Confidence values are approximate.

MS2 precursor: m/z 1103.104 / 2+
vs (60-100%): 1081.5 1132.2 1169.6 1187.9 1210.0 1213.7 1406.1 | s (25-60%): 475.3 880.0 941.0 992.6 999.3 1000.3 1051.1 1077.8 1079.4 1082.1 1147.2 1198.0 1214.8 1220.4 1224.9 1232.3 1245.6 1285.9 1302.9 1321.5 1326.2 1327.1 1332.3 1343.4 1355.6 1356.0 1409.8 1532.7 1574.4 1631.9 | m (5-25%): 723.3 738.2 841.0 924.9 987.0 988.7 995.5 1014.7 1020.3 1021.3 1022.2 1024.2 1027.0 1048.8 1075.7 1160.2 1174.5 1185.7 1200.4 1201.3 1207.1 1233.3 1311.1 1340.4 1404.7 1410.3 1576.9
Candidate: [+304.2071]-AVVVGFDPHFSYMK[+304.2071]
Estimated probability: 90%
Chemical formula: C92[13C]14H159N19[15N]4O25S; Monoisotopic mass: 2204.1949 Da; Bonds covered: 4 of 13; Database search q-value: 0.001; From protein: Glycerol-3-phosphate phosphatase (PGP, A0A5F7ZS74); Residues: 168-181; Precursor neutral mass: 2204.193 Da; Residues the ladder does not order: A1-V2, G5-D7, P8-K14
Annotated peaks: 475.3 (b2) | 992.6 (b7) | 1213.7 (y7) | 1214.8 (y7 iso1) | 1532.7 (y10) | 1631.9 (y11)

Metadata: The specimen is from Macaca mulatta. Sample conditions: run type: fraction series; material: seminal fluid; mixed conditions: pre-THC, moderate THC, heavy THC and post-discontinuation samples plus pooled reference. Digestion of the proteins employed trypsin. The mass spectrometer used for acquisition was Orbitrap Fusion. Low-resolution MS/MS; allow 0.5 m/z on fragment masses.